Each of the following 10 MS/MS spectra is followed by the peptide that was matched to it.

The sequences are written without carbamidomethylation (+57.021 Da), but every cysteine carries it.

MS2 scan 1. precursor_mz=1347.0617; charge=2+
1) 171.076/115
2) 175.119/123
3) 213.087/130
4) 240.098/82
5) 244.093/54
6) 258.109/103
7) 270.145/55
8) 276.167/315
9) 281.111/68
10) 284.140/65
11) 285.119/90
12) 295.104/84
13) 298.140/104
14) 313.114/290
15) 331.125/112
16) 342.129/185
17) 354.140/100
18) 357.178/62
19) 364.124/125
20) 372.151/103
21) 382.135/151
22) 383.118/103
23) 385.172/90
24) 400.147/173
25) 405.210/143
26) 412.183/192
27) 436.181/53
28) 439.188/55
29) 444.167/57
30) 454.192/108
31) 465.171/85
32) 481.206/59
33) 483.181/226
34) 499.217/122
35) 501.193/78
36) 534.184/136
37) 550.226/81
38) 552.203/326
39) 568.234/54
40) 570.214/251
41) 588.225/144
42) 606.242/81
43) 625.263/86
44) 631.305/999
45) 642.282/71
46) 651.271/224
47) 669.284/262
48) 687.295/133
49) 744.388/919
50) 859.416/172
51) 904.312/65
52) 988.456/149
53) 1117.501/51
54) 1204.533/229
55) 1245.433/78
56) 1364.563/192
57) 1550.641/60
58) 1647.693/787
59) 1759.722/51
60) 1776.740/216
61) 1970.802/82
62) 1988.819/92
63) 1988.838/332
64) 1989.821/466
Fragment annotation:
  175.119 y1
  276.167 y2
  405.210 y3
  631.305 y5
  744.388 y6
  859.416 y7
  988.456 y8
  1117.501 y9
  1204.533 y10
  1364.563 y11
  1550.641 y12
  1647.693 y13
  1776.740 y14
  1988.819 y16
  244.093 b3
  331.125 b4
  606.242 b7
  1759.722 y14-NH3
  1970.802 y16-H2O
  313.114 b4-H2O
  400.147 b5-H2O
  501.193 b6-H2O
  588.225 b7-H2O
  687.295 b8-H2O
  213.087 PD internal
  284.140 PW internal
  342.129 PDE internal
  444.167 PWC internal
  625.263 PDEPW internal
Candidates, best first: {"EGGSSTSVPDEPWCSEEDLPEETR": 0.99}
PTMs: only the fixed ones
Elemental formula: C110H165N29O48S
Explained intensity: 57%
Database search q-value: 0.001

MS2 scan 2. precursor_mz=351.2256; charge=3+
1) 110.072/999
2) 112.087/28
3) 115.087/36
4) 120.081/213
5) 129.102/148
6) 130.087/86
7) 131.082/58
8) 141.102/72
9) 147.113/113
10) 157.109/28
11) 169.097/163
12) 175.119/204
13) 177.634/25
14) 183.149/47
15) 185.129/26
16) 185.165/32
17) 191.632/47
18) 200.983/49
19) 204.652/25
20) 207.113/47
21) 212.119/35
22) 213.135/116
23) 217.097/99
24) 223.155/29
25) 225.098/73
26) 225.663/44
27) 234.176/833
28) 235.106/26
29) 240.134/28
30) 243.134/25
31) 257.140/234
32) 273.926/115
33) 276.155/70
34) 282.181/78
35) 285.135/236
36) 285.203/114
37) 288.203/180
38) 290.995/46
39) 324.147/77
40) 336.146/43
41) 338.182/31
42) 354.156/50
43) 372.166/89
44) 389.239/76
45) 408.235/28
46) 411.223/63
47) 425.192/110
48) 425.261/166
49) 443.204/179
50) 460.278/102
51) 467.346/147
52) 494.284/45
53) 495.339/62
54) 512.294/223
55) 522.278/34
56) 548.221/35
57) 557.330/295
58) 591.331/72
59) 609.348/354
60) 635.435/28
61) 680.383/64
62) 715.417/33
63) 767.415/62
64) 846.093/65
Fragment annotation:
  147.113 y1
  276.155 y2
  389.239 y3
  460.278 y4
  557.330 y5
  285.203 b2
  191.632 b3++
  495.339 b4
  129.102 y1-H2O
  130.087 y1-NH3
  467.346 a4
  112.087 R-NH3 immonium
Candidates, best first: {"RKPIPALEK": 0.90}
PTMs: none
Elemental formula: C48H86N14O12
Explained intensity: 18%
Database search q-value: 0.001

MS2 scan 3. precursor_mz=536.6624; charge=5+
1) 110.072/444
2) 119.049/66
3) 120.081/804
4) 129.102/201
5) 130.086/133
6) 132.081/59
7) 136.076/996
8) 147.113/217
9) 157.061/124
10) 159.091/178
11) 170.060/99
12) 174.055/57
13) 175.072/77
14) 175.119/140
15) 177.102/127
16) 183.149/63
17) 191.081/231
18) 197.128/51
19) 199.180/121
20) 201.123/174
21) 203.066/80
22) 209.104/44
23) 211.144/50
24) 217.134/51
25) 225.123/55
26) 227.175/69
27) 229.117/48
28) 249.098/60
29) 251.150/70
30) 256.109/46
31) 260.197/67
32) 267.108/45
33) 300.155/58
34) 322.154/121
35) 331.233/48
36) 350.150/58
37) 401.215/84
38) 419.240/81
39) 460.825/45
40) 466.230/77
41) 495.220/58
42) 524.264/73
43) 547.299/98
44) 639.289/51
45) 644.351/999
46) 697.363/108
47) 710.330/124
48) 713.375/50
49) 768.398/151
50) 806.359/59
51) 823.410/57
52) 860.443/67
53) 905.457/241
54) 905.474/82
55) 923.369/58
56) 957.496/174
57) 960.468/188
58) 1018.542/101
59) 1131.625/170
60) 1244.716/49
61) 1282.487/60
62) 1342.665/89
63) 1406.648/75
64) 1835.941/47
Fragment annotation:
  147.113 y1
  260.197 y2
  331.233 y3
  697.363 y6
  768.398 y7
  905.457 y8
  1018.542 y9
  1131.625 y10
  1244.716 y11
  1835.941 y16
  350.150 b2
  129.102 y1-H2O
  130.086 y1-NH3
  322.154 a2
  300.155 DAL internal
  495.220 DLEH internal
  110.072 H immonium
  136.076 Y immonium
  159.091 W immonium
Candidates, best first: {"YWDLEHPEDSYILLHAHNDALK": 0.99}
PTMs: none
Elemental formula: C123H175N31O37
Explained intensity: 39%
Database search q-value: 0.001

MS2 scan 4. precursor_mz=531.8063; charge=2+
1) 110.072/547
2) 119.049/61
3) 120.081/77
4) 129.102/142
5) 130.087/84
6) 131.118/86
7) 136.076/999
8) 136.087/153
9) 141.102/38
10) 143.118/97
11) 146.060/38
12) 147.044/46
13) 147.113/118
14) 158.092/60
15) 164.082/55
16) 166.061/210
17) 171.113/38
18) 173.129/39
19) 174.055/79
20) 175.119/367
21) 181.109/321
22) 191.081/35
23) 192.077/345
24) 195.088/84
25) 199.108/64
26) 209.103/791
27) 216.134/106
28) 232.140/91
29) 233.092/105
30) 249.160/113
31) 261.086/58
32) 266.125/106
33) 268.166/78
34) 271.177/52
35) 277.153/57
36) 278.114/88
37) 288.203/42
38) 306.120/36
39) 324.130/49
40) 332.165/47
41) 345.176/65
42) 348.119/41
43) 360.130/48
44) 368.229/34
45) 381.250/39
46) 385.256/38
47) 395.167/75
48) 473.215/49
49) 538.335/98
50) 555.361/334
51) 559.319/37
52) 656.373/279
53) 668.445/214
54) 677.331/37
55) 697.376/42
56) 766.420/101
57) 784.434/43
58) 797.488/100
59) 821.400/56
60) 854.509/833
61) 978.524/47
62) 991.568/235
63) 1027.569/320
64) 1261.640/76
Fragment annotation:
  175.119 y1
  288.203 y2
  555.361 y5
  668.445 y6
  797.488 y7
  854.509 y8
  991.568 y9
  209.103 b2
  266.125 b3
  395.167 b4
  158.092 y1-NH3
  271.177 y2-NH3
  538.335 y5-NH3
  181.109 a2
  143.118 GL-CO internal
  171.113 GL internal
  195.088 HG internal
  268.166 LPG internal
  306.120 HGE-H2O internal
  324.130 HGE internal
  381.250 LPGL internal
  110.072 H immonium
Candidates, best first: {"AHGELPGLLR": 0.99}
PTMs: none
Elemental formula: C47H79N15O13
Explained intensity: 50%
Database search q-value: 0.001

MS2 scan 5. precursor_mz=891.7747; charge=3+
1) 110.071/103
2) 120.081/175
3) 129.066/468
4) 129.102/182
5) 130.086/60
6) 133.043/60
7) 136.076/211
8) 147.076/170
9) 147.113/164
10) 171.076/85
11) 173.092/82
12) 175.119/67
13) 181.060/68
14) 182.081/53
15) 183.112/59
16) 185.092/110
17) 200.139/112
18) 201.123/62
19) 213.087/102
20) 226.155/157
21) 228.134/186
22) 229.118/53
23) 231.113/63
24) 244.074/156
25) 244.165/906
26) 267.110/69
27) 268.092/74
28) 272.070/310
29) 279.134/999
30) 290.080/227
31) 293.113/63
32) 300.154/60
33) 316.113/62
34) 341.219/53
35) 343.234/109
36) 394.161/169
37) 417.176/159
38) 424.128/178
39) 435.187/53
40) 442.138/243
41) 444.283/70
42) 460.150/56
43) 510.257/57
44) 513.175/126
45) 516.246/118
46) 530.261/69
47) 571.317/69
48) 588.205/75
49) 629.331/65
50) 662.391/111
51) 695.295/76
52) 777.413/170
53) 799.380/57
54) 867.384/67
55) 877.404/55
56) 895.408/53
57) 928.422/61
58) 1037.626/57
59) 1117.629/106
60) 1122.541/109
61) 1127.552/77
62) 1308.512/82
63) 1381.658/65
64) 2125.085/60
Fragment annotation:
  147.113 y1
  244.165 y2
  343.234 y3
  444.283 y4
  662.391 y6
  777.413 y7
  1117.629 y10
  290.080 b2
  129.102 y1-H2O
  130.086 y1-NH3
  226.155 y2-H2O
  272.070 b2-H2O
  460.150 b4-H2O
  588.205 b6-H2O
  300.154 GLE internal
  341.219 LNI internal
  435.187 DAFT internal
  110.071 H immonium
  120.081 F immonium
  133.043 C(cam) immonium
Candidates, best first: {"ECSTAGLEEHETVLNIIDAFTVPK": 0.90}
PTMs: only the fixed ones
Elemental formula: C116H185N29O41S
Explained intensity: 37%
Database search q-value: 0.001

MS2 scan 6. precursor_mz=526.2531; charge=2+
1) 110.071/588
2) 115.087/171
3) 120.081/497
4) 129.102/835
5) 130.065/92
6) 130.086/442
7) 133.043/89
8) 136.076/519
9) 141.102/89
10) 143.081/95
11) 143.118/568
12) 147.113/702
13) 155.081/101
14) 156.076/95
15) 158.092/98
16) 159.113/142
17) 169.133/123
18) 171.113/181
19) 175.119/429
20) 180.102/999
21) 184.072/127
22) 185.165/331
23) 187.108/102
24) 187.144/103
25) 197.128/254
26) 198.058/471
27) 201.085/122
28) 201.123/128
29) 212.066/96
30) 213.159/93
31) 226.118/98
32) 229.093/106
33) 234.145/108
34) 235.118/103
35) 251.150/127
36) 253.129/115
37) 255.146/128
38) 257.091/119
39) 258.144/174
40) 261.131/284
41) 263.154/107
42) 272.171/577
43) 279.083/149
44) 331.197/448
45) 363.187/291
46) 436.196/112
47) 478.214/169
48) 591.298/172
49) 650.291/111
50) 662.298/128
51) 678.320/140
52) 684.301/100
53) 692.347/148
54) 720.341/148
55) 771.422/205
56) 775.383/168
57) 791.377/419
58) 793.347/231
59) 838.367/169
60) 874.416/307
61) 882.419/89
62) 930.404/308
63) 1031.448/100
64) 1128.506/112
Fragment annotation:
  147.113 y1
  363.187 y3
  478.214 y4
  591.298 y5
  720.341 y6
  791.377 y7
  129.102 y1-H2O
  130.086 y1-NH3
  874.416 y8-CH4SO
  197.128 b2-CH4SO
Candidates, best first: {"IM[Oxidation]AELDTDK": 0.99}
PTMs: oxidation on M2
Elemental formula: C43H74N10O18S
Explained intensity: 25%
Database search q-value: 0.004

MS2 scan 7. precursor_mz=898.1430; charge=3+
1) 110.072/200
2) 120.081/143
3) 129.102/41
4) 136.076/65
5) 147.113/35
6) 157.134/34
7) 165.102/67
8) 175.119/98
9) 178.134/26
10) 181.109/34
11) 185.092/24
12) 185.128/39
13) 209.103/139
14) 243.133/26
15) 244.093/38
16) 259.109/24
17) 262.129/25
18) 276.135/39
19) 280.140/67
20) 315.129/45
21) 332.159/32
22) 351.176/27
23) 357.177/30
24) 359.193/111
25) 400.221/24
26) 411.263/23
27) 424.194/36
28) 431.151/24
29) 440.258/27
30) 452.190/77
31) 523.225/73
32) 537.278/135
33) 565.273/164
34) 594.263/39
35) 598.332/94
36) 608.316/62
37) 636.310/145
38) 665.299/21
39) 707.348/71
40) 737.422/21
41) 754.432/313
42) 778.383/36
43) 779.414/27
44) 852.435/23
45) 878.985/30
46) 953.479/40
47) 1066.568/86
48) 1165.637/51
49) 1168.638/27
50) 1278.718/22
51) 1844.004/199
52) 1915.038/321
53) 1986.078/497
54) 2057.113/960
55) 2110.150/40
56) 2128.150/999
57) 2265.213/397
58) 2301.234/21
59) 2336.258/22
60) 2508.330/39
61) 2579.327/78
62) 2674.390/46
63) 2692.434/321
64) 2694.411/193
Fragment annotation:
  175.119 y1
  598.332 y6
  754.432 y7
  878.985 y16++
  1844.004 y17
  1915.038 y18
  1986.078 y19
  2057.113 y20
  2128.150 y21
  2265.213 y22
  2336.258 y23
  1168.638 y23++
  2579.327 y26
  185.128 b2
  357.177 b4
  565.273 b6
  636.310 b7
  707.348 b8
  778.383 b9
  852.435 y8-NH3
  953.479 y9-NH3
  1066.568 y10-NH3
  1165.637 y11-NH3
  1278.718 y12-NH3
  2110.150 y21-H2O
  157.134 a2
  537.278 a6
  608.316 a7
  2692.434 precursor
  181.109 AH-CO internal
  209.103 AH internal
  244.093 AGD internal
  280.140 AHA internal
  315.129 AGDA internal
  351.176 AHAA internal
  110.072 H immonium
  136.076 Y immonium
Candidates, best first: {"IAGDAHAAAASGYQLLVLTDRPAGPTR": 0.99}
PTMs: none
Elemental formula: C117H190N36O37
Explained intensity: 82%
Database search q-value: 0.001

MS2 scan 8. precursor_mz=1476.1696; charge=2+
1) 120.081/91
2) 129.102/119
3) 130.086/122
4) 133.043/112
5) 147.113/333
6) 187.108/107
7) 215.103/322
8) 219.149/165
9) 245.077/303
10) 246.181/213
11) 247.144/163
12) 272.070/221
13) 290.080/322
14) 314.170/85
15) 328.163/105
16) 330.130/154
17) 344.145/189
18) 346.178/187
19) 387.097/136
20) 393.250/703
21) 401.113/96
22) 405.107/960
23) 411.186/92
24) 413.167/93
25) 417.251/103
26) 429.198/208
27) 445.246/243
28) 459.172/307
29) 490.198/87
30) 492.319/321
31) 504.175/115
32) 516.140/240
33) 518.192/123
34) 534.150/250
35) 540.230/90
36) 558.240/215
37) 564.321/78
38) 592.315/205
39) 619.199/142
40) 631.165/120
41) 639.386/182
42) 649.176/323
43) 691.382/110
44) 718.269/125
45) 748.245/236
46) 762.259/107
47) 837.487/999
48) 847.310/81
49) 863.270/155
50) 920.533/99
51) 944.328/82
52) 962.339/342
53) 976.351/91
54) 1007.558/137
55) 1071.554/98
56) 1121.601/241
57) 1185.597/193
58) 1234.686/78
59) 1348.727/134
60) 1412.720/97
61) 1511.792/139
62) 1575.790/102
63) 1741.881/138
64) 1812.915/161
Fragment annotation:
  147.113 y1
  246.181 y2
  393.250 y3
  492.319 y4
  639.386 y5
  837.487 y7
  1071.554 y9
  1185.597 y10
  1412.720 y12
  1575.790 y13
  215.103 b2
  314.170 b3
  429.198 b4
  558.240 b5
  718.269 b6
  847.310 b7
  962.339 b8
  129.102 y1-H2O
  130.086 y1-NH3
  1007.558 y9-CH4SO
  1121.601 y10-CH4SO
  1234.686 y11-CH4SO
  1348.727 y12-CH4SO
  1511.792 y13-CH4SO
  1741.881 y15-CH4SO
  1812.915 y16-CH4SO
  411.186 b4-H2O
  540.230 b5-H2O
  944.328 b8-H2O
  187.108 a2
  219.149 FV-CO internal
  245.077 DE internal
  247.144 FV internal
  272.070 EC-H2O internal
  290.080 EC internal
  328.163 PTF-H2O internal
  330.130 DVD internal
  344.145 VDE internal
  346.178 PTF internal
  387.097 DEC-H2O internal
  405.107 DEC internal
  445.246 PTFV internal
  459.172 DVDE internal
  504.175 VDEC internal
  518.192 CEDI internal
  534.150 DECE internal
  592.315 PTFVF internal
  691.382 PTFVFV internal
  120.081 F immonium
  133.043 C(cam) immonium
Candidates, best first: {"VDVDECEDIATEYNINSM[Oxidation]PTFVFVK": 0.99}
PTMs: oxidation on M18
Elemental formula: C129H195N29O46S2
Explained intensity: 84%
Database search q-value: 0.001
Species: Spodoptera frugiperda

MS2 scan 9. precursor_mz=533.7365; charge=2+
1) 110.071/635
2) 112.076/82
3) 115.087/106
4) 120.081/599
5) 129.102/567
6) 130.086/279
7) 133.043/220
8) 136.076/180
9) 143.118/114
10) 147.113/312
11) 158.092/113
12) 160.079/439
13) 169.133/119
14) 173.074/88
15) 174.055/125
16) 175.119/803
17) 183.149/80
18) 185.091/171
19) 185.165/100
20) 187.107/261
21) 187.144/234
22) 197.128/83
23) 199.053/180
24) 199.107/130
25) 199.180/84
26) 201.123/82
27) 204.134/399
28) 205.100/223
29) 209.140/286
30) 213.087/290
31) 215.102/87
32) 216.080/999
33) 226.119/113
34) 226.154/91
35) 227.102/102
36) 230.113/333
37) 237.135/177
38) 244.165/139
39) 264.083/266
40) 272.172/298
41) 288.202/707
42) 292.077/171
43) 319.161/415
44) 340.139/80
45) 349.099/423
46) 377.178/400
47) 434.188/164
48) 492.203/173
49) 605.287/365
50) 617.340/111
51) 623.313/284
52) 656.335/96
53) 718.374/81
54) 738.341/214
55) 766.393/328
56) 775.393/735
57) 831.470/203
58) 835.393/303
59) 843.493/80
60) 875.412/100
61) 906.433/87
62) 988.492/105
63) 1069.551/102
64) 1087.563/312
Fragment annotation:
  175.119 y1
  377.178 y3
  492.203 y4
  605.287 y5
  718.374 y6
  775.393 y7
  906.433 y8
  292.077 b2
  349.099 b3
  158.092 y1-NH3
  133.043 a1
  264.083 a2
Candidates, best first: {"CMGIIDSDR": 0.99}
PTMs: only the fixed ones
Elemental formula: C41H71N13O16S2
Explained intensity: 24%
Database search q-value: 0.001

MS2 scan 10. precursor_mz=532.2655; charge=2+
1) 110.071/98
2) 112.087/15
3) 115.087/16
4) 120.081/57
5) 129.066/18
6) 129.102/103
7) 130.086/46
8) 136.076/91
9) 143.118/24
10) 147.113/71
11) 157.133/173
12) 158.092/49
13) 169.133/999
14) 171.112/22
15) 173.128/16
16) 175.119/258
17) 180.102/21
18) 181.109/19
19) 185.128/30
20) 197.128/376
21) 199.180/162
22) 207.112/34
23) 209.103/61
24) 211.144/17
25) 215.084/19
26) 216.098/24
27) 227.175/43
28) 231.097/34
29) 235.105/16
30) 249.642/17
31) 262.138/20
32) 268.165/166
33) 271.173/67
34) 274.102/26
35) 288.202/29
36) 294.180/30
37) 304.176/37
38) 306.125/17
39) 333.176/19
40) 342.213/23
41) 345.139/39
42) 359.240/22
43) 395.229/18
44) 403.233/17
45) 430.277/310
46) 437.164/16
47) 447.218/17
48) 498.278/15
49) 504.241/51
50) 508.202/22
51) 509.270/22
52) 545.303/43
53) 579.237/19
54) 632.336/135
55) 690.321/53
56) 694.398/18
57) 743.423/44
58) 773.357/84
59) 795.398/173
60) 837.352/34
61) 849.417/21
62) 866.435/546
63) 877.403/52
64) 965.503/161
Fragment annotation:
  147.113 y1
  262.138 y2
  333.176 y3
  447.218 y4
  504.241 y5
  690.321 y6
  837.352 y7
  227.175 b2
  129.102 y1-H2O
  130.086 y1-NH3
  773.357 y7-CH4SO
  199.180 a2
Candidates, best first: {"LIM[Oxidation]WGNADK": 0.90}
PTMs: oxidation on M3
Elemental formula: C47H74N12O14S
Explained intensity: 13%
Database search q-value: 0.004

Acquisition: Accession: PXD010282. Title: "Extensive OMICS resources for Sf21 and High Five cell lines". The study covers Spodoptera frugiperda and Trichoplusia ni. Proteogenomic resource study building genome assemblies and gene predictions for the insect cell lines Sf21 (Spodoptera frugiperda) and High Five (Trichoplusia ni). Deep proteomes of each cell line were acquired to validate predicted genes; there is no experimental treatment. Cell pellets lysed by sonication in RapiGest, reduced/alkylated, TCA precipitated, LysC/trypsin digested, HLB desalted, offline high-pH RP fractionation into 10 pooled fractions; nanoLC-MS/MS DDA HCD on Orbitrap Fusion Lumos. Peptides were generated by digestion with trypsin. Where isotope peaks gave a fragment's charge, it was converted to its singly charged m/z.